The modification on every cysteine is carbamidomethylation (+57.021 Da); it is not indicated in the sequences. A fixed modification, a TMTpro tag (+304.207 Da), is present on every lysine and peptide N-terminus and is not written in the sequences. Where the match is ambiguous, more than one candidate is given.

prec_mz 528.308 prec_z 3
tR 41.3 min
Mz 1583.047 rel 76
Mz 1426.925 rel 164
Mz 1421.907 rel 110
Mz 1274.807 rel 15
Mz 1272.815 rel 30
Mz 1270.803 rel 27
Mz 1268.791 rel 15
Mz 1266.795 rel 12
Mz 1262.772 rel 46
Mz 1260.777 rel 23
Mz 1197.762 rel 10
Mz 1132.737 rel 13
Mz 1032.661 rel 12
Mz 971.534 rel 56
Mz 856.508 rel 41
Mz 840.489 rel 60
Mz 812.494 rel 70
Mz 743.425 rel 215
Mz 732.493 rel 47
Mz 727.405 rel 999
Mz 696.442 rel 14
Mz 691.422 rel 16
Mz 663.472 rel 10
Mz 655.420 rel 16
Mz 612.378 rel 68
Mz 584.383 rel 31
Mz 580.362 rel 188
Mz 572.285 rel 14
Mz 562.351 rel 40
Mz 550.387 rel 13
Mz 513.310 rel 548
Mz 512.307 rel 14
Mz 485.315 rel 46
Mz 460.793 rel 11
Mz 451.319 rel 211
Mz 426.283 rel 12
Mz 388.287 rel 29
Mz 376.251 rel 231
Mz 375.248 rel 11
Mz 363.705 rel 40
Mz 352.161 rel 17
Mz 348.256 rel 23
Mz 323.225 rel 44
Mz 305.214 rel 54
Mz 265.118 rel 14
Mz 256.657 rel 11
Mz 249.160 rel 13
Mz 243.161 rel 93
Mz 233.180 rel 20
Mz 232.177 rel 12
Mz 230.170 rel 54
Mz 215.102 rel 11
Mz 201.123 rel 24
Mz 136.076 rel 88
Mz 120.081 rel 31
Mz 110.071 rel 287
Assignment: AHVDIYEK
Confidence: high
Could also be: none
Chemical formula: C60[13C]14H117N13[15N]4O20
Residues the ladder does not order: none
Annotated peaks:
- 451.319: y1
- 580.362: y2
- 743.425: y3
- 856.508: y4
- 971.534: y5
- 376.251: b1
- 513.310: b2
- 612.378: b3
- 727.405: b4
- 840.489: b5
- 562.351: y2-H2O
- 363.705: y3-NH3 2+
- 348.256: a1
- 485.315: a2
- 584.383: a3
- 812.494: a5
- 215.102: internal-VD
- 352.161: internal-HVD
- 110.071: Imm-H
- 136.076: Imm-Y
- 305.214: whole tag

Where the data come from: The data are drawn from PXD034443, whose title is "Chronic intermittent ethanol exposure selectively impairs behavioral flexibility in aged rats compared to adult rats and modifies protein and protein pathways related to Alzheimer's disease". The sample analysed here came from Rattus norvegicus. Experimental condition: material: hippocampus; time: young adult (8 weeks old at start); tmt mix: ethanol gavage and water gavage rats; fraction: 23. The proteins were cleaved with trypsin. The experiment used Q Exactive HF as its mass spectrometer.